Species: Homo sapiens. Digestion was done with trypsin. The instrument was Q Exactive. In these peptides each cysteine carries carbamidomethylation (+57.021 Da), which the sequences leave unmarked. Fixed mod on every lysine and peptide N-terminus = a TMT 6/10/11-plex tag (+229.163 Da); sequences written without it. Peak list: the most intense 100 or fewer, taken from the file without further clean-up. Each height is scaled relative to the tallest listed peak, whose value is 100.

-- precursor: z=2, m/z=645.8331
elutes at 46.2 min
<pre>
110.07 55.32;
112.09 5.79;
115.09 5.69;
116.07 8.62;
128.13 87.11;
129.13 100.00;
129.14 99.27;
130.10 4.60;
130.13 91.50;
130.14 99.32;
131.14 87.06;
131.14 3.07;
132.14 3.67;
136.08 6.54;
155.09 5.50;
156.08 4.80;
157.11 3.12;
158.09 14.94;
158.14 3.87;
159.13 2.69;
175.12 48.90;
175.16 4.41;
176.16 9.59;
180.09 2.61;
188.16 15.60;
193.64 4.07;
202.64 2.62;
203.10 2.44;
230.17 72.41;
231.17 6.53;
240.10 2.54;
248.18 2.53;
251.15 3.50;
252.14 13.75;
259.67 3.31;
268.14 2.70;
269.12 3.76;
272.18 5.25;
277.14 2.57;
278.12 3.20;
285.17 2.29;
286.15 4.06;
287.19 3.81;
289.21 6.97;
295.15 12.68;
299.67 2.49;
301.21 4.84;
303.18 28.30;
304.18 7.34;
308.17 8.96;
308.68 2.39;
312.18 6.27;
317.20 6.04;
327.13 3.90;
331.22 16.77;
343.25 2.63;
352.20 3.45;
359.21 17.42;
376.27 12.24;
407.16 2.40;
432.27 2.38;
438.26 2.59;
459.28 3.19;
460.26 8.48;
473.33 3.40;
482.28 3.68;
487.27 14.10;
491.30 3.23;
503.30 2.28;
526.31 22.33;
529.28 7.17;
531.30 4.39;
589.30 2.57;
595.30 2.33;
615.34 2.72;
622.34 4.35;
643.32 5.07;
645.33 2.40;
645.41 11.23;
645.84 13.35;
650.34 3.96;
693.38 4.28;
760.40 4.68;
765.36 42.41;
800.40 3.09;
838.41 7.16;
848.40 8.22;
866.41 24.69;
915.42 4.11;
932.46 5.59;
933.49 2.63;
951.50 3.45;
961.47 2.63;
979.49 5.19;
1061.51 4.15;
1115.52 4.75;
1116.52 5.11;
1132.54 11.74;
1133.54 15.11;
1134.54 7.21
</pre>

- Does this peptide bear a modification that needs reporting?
  No reportable modification.

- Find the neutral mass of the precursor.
  1289.652 Da, where the mass equals 2 times (m/z − 1.00728).

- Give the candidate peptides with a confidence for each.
  EQYDTIHR, 0.99

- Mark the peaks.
  reporter	129.13
reporter	130.14
reporter	129.14
reporter	130.13
reporter	128.13
reporter	131.14
intact tag	230.17
imm H	110.07
y(1)	175.12
b(4)	765.36
b(5)	866.41
y(4)	526.31
b(1)	359.21
a(1)	331.22
y(1)-NH3	158.09
b(2)	487.27
precursor²⁺	645.84
y(2)-NH3	295.15
b(5)-H2O	848.40
a(5)	838.41
imm Y	136.08
intact tag M+1	231.17
y(2)	312.18
imm R-NH3	112.09
y(7)	932.46
b(6)	979.49
a(3)	622.34
b(3)	650.34
reporter M+1	132.14
int IH	251.15
int TIH	352.20
a(6)	951.50
a(2)	459.28
y(1)-H2O	157.11
reporter	131.14
b(6)-H2O	961.47
int QYD	407.16

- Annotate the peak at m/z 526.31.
  The ion at m/z 526.31 is y(4), corresponding to the last 4 residues (TIHR), charge 1+.

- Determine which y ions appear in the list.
  y1, y2, y4 and y7.

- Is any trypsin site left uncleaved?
  Missed sites: 0.